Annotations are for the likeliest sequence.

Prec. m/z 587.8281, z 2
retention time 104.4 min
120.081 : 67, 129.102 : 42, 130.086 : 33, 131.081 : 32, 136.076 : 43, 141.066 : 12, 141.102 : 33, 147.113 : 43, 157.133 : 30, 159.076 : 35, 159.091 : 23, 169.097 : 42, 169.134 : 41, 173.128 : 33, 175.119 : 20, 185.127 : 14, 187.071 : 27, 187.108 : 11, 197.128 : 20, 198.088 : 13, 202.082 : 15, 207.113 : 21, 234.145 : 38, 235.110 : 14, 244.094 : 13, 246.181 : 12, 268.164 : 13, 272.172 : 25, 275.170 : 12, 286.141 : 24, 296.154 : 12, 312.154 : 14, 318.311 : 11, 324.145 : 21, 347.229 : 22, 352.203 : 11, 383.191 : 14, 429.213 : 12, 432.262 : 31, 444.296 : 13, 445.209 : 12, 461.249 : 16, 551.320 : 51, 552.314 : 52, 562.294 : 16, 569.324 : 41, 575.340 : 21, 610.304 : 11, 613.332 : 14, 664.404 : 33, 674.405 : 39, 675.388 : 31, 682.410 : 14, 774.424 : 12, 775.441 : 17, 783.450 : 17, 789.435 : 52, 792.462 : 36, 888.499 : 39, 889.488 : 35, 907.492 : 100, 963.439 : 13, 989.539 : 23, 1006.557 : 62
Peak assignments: 147.113 y1; 234.145 y2; 347.229 y3; 551.320 y5; 664.404 y6; 792.462 y7; 907.492 y8; 1006.557 y9; 552.314 y10++; 169.097 b2; 268.164 b3; 383.191 b4; 129.102 y1-H2O; 130.086 y1-NH3; 775.441 y7-NH3; 989.539 y9-NH3; 141.102 a2; 169.134 internal PV-CO; 197.128 internal PV; 244.094 internal DQ; 312.154 internal PVD; 120.081 imm. F
Best hit: APVDQLGFLSK
Est. probability: 99%
Modified residues: none; Formula: C54H87N13O16; Monoisotopic mass: 1173.6394 Da; Mass error: +1.9 ppm; Matched intensity: 47%; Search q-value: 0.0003; Cleavage: one end was not made by the enzyme; Order not shown by the fragments: G7-F8

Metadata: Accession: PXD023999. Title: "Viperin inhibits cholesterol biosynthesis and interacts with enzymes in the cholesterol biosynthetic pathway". The specimen is from Homo sapiens. Recorded for this sample: strain: HEK293T; material: cells; genotype: 3x-FLAG-viperin overexpression; treatment: anti-FLAG pull-down; extract: anti-FLAG immunoprecipitation. Proteins were proteolysed with trypsin. The peptide ions were fragmented by HCD; the mass spectrometer was Orbitrap Fusion.